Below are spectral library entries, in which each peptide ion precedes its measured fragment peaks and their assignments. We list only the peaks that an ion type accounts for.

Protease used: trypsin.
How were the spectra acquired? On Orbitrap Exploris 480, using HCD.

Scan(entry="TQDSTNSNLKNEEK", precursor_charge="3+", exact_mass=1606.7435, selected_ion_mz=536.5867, msms=[
    (129.10,100.0,"y1-H2O"),
    (130.09,31.4,"y1-NH3"),
    (147.11,47.5,"y1"),
    (212.10,5.4,"b2-H2O"),
    (230.11,13.5,"b2"),
    (258.14,11.6,"y2-H2O"),
    (276.15,8.6,"y2"),
    (538.27,24.5,"y9++"),
    (588.80,5.3,"y10++"),
    (630.31,6.4,"y5-NH3"),
    (632.31,12.2,"y11++"),
    (647.34,11.1,"y5"),
    (689.82,9.2,"y12++"),
    (745.34,5.7,"y13-NH3++"),
    (760.42,4.7,"y6"),
    (961.49,9.6,"y8"),
    (1075.54,6.7,"y9")
])
Chance of being right: 0.99

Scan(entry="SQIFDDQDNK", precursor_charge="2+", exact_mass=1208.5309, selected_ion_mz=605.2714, msms=[
    (120.08,10.5,"Imm-F"),
    (129.10,14.7,"y1-H2O"),
    (130.09,3.6,"y1-NH3"),
    (147.11,6.1,"y1"),
    (188.10,4.9,"a2"),
    (198.09,3.5,"b2-H2O"),
    (199.07,10.2,"b2-NH3"),
    (216.10,100.0,"b2"),
    (235.11,1.3,"int FD-CO"),
    (244.09,4.0,"int DQ"),
    (244.13,2.3,"y2-NH3"),
    (261.16,15.6,"y2"),
    (263.10,2.0,"int FD"),
    (312.15,2.3,"b3-NH3"),
    (329.18,7.3,"b3"),
    (376.18,8.2,"y3"),
    (378.13,3.3,"int FDD"),
    (474.14,4.2,"int DDQD"),
    (486.23,3.1,"y4-H2O"),
    (487.22,6.7,"y4-NH3"),
    (491.21,1.4,"int IFDD"),
    (504.24,8.1,"y4"),
    (506.19,1.8,"int FDDQ"),
    (602.24,1.3,"y5-NH3"),
    (619.27,13.3,"y5"),
    (717.26,3.1,"y6-NH3"),
    (734.29,21.2,"y6"),
    (864.33,3.2,"y7-NH3"),
    (881.36,37.3,"y7"),
    (977.42,2.3,"y8-NH3"),
    (994.45,24.6,"y8"),
    (1105.47,3.1,"y9-NH3")
])
Chance of being right: 0.99

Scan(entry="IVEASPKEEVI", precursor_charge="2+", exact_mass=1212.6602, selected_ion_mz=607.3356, msms=[
    (132.10,30.1,"y1"),
    (185.09,2.6,"int SP"),
    (185.16,100.0,"a2"),
    (201.09,2.7,"int EA"),
    (201.12,3.9,"int VE-CO"),
    (213.16,49.5,"b2"),
    (226.15,19.1,"int PK"),
    (229.12,9.8,"int VE"),
    (231.17,6.4,"y2"),
    (300.15,2.3,"int VEA"),
    (313.19,3.2,"int SPK"),
    (342.20,10.4,"b3"),
    (355.20,6.1,"int PKE"),
    (387.19,2.9,"int KEE"),
    (413.24,2.4,"b4"),
    (442.23,2.6,"int SPKE"),
    (484.24,12.5,"int PKEE"),
    (486.25,2.6,"int KEEV"),
    (500.27,2.2,"b5"),
    (583.31,33.3,"int PKEEV"),
    (696.39,3.7,"y6-H2O"),
    (714.40,25.7,"y6"),
    (801.43,9.7,"y7"),
    (854.46,4.4,"b8"),
    (872.47,7.6,"y8"),
    (965.49,2.6,"b9-H2O"),
    (983.50,28.7,"b9"),
    (1001.51,22.7,"y9"),
    (1082.57,5.8,"b10"),
    (1100.58,4.2,"y10")
])
Chance of being right: 0.99

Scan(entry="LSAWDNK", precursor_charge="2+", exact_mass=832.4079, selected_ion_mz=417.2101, msms=[
    (129.10,80.3,"y1-H2O"),
    (130.09,22.8,"y1-NH3"),
    (131.08,17.9,"int SA-CO"),
    (147.11,40.7,"y1"),
    (159.08,9.3,"int SA"),
    (159.09,47.2,"Imm-W"),
    (173.13,65.2,"a2"),
    (183.11,31.6,"b2-H2O"),
    (201.12,43.1,"b2"),
    (230.13,7.5,"int AW-CO"),
    (243.14,6.9,"y2-H2O"),
    (244.13,24.4,"y2-NH3"),
    (254.15,10.5,"b3-H2O"),
    (258.12,20.6,"int AW"),
    (261.15,93.2,"y2"),
    (302.11,22.7,"int WD"),
    (345.16,6.8,"int SAW"),
    (359.15,14.6,"y3-NH3"),
    (373.15,12.5,"int AWD"),
    (376.18,60.3,"y3"),
    (460.18,9.3,"int SAWD"),
    (545.23,7.8,"y4-NH3"),
    (562.26,56.6,"y4"),
    (633.30,59.2,"y5"),
    (702.32,7.1,"y6-H2O"),
    (703.31,9.4,"y6-NH3"),
    (720.33,100.0,"y6")
])
Chance of being right: 0.99